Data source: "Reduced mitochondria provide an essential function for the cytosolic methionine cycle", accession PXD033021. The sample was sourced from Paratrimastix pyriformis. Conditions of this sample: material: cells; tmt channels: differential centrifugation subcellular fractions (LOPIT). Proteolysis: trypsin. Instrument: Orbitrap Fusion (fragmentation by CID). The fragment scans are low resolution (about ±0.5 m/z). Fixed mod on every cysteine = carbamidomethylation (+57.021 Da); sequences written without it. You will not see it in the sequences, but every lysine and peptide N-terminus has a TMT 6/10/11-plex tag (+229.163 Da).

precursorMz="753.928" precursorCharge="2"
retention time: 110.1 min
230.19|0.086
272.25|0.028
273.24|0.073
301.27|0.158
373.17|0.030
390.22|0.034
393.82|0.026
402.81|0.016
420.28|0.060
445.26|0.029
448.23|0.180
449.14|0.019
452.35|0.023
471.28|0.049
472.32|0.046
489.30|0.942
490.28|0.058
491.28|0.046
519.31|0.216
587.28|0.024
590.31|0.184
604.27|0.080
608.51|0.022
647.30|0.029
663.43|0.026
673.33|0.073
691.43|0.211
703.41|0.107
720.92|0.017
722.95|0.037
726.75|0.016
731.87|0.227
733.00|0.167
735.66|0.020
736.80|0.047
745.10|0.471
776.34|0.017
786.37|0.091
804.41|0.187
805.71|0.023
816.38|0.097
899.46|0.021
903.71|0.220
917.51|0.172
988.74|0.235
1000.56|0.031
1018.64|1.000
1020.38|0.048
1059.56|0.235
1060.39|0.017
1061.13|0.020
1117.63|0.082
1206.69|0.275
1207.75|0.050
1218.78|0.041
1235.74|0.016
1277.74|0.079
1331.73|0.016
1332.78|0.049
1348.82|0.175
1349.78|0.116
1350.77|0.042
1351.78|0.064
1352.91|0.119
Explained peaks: [(390.22, "y3"), (489.30, "y4"), (604.27, "y5"), (703.41, "y6"), (816.38, "y7"), (917.51, "y8"), (988.74, "y9"), (1059.56, "y10"), (1206.69, "y11"), (301.27, "b1"), (448.23, "b2"), (519.31, "b3"), (590.31, "b4"), (691.43, "b5"), (804.41, "b6"), (903.71, "b7"), (1018.64, "b8"), (1117.63, "b9"), (1218.78, "b10"), (1332.78, "b11"), (272.25, "y2-NH3"), (373.17, "y3-NH3"), (471.28, "y4-H2O"), (587.28, "y5-NH3"), (899.46, "y8-H2O"), (673.33, "b5-H2O"), (1000.56, "b8-H2O"), (273.24, "a1"), (420.28, "a2"), (663.43, "a5"), (745.10, "precursor-H2O(2+)"), (449.14, "b2+i"), (490.28, "y4+i"), (1060.39, "y10+i"), (1207.75, "y11+i")]
Suggested sequence: AFAATLVDVTNR (prob. 0.99)
Molecular formula: C64[13C]4H112N17[15N]O20
Monoisotopic mass: 1505.8405 Da
Explained intensity: 77%
Bonds covered: 11 of 11
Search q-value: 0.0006
Protein match: NAD(P) transhydrogenase, mitochondrial (PAPYR_8461, B0F474)
Measured neutral mass: 1505.841 Da
Termini: one end was not made by the enzyme
Stretches of unproven order: none